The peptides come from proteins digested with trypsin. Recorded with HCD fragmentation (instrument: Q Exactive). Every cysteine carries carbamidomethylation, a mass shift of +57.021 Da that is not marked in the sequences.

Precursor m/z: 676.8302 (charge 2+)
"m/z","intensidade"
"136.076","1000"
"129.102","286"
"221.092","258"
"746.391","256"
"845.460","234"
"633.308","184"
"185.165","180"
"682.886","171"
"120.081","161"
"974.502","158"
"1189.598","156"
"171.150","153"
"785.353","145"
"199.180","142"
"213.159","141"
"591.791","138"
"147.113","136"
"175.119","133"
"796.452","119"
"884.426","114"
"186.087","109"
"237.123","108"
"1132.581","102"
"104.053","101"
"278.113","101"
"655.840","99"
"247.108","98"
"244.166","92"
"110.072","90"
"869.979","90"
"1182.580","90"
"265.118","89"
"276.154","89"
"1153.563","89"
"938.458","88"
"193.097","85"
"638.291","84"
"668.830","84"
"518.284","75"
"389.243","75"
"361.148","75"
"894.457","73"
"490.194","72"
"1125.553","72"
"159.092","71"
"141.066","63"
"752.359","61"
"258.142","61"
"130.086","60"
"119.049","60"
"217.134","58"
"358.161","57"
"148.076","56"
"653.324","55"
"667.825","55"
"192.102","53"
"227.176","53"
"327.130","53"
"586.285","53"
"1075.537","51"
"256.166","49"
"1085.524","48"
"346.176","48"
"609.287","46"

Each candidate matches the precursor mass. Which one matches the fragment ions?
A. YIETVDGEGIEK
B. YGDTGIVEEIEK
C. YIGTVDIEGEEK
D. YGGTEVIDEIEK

D, namely YGGTEVIDEIEK. Ion types: b and y; matched: 4 for A, 8 for B, 3 for C and 12 for D.

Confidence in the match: 0.99
Fragment matches: [(129.102, "y1-H2O"), (130.086, "y1-NH3"), (136.076, "imm Y"), (147.113, "y1"), (185.165, "int. VI-CO"), (193.097, "a2"), (213.159, "int. VI"), (221.092, "b2"), (258.142, "y2-H2O"), (276.154, "y2"), (278.113, "b3"), (358.161, "int. IDE"), (361.148, "b4-H2O"), (389.243, "y3"), (490.194, "b5-H2O"), (518.284, "y4"), (633.308, "y5"), (667.825, "parent-H2O++"), (746.391, "y6"), (845.460, "y7"), (974.502, "y8"), (1132.581, "y10"), (1189.598, "y11")]